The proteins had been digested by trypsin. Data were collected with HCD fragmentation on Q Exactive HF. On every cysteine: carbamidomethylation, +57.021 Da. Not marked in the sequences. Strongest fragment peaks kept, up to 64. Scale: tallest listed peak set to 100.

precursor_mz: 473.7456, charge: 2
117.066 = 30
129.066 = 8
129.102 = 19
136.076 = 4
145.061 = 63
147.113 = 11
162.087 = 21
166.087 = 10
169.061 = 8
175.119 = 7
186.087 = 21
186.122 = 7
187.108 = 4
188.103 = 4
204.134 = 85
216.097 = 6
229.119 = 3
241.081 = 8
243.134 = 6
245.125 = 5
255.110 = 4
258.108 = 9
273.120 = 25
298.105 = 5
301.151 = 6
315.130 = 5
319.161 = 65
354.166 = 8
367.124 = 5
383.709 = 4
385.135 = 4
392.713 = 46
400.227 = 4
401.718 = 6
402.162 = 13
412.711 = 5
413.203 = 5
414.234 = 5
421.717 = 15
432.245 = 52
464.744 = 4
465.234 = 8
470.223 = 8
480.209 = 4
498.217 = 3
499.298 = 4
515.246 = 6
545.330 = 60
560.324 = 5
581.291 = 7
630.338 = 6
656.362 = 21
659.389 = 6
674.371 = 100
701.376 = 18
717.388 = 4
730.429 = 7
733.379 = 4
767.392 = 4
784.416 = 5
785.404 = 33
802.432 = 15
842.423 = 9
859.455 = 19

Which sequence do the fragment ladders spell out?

Precursor m/z 473.7456 at 2+ works out to 945.477 Da neutral mass.

y-ion ladder, read starting at the C-terminus, from H2O plus a proton (19.018):
y1 147.113: +128.095 = K
y2 204.134: +57.021 = G
y3 319.161: +115.027 = D
y4 432.245: +113.084 = L/I
y5 545.330: +113.085 = L/I
y6 674.371: +129.041 = E
y7 802.432: +128.061 = Q
y8 859.455: +57.023 = G
Whole peptide (MH+) minus the last y ion: 87.03 = S

Here is the b series, read from the N-terminus and starting from a proton (1.007):
b2 145.061: +144.054 = a gap that could be G + S
b3 273.120: +128.059 = Q
b4 402.162: +129.042 = E
b5 515.246: +113.084 = L/I

For the matched peptide, SGQELLDGK, the calculated mass is 945.477 Da. These steps cannot tell L from I.

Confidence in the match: secure, 99%
Labelled peaks: {"147.11": "y1 +K", "204.13": "y2 +G", "319.16": "y3 +D", "432.25": "y4 +L", "545.33": "y5 +L", "674.37": "y6 +E", "802.43": "y7 +Q", "401.72": "y7^2", "859.46": "y8 +G", "145.06": "b2 +SG", "273.12": "b3 +Q", "402.16": "b4 +E", "515.25": "b5 +L", "129.10": "y1-18", "186.12": "y2-18", "187.11": "y2-17", "301.15": "y3-18", "414.23": "y4-18", "656.36": "y6-18", "784.42": "y7-18", "785.40": "y7-17", "392.71": "y7-18^2", "842.42": "y8-17", "421.72": "y8-17^2", "255.11": "b3-18", "385.14": "b4-17", "498.22": "b5-17", "117.07": "a2", "245.13": "a3", "464.74": "p-18^2", "465.23": "p-17^2", "186.09": "internal-GQ", "229.12": "internal-LD", "243.13": "internal-EL", "258.11": "internal-QE", "315.13": "internal-GQE"}
Looks chimeric with: VM[Oxidation]AMVPQR (2+, m/z 474.24): y1 175.12, y3 400.23, y4 499.30, y5 630.34, y6 701.38